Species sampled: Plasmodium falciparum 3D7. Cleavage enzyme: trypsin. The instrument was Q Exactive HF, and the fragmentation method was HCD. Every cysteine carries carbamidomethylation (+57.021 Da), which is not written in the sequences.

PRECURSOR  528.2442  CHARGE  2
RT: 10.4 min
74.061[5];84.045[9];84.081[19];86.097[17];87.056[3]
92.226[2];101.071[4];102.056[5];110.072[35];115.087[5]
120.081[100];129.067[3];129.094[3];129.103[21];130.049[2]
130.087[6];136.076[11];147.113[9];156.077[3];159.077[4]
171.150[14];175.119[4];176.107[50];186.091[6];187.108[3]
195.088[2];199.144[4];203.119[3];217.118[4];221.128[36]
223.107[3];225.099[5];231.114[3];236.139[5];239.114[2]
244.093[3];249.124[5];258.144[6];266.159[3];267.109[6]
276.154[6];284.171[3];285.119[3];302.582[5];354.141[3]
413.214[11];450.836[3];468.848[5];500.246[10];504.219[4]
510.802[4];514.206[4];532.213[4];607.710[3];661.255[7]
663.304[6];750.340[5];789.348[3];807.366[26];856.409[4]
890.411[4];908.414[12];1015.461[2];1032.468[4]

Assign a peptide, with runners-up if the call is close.
- FTGSYSHEK	high, 99%

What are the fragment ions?
y1 147.113; y2 276.154; y3 413.214; y4 500.246; y5 663.304; y6 750.340; y7 807.366; y8 908.414; b2 249.124; y1-H2O 129.103; y1-NH3 130.087; y2-H2O 258.144; y7-H2O 789.348; y8-H2O 890.411; b2-H2O 231.114; a2 221.128; int. TG 159.077; int. SH 225.099; int. HE-CO 239.114; int. HE 267.109; int. SHE 354.141; imm(T) 74.061; imm(E-H2O) 84.045; imm(K-NH3) 84.081; imm(E) 102.056; imm(H) 110.072; imm(F) 120.081; imm(Y) 136.076